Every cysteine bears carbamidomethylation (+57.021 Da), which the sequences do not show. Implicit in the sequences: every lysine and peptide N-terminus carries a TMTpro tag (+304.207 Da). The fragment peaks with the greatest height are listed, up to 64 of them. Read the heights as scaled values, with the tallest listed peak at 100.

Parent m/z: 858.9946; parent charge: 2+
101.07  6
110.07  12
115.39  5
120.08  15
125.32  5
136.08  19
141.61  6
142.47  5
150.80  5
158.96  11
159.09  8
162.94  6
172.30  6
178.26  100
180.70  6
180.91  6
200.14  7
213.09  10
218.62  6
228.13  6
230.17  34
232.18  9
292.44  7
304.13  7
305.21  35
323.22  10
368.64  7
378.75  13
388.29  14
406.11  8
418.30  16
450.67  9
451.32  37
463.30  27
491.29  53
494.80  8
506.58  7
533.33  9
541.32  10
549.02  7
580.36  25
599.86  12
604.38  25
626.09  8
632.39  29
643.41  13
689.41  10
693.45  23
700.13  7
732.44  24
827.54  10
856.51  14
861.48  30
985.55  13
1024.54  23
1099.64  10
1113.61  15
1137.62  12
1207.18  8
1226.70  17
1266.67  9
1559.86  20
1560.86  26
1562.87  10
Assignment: WIQEYLEK (0.99)
PTMs: only the fixed ones | Molecular formula: C69[13C]14H127N13[15N]4O21 | Theoretical neutral mass: 1715.9744 Da | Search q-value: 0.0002 | From protein: Stromal cell-derived factor 1 (Cxcl12, P40224) | Species: Mus musculus | Precursor neutral mass: 1715.975 Da | Residues whose order the peaks leave open: none
Peak identities:
- b1, 491.29
- y1, 451.32
- tag ion, 305.21
- b4, 861.48
- a1, 463.30
- y2, 580.36
- b2, 604.38
- b3, 732.44
- y3, 693.45
- b5, 1024.54
- Y immonium, 136.08
- y7, 1226.70
- y6, 1113.61
- y4, 856.51
- y5, 985.55
- b6, 1137.62
- b7, 1266.67
- W immonium, 159.09
- Q immonium, 101.07

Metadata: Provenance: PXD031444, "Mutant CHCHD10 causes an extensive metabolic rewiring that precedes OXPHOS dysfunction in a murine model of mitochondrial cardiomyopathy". The biological material was derived from Mus musculus. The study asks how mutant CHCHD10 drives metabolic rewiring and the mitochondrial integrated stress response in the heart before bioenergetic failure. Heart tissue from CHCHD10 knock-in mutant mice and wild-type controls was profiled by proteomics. Protease for the digest: trypsin. Spectra were recorded on Orbitrap Fusion Lumos using HCD fragmentation.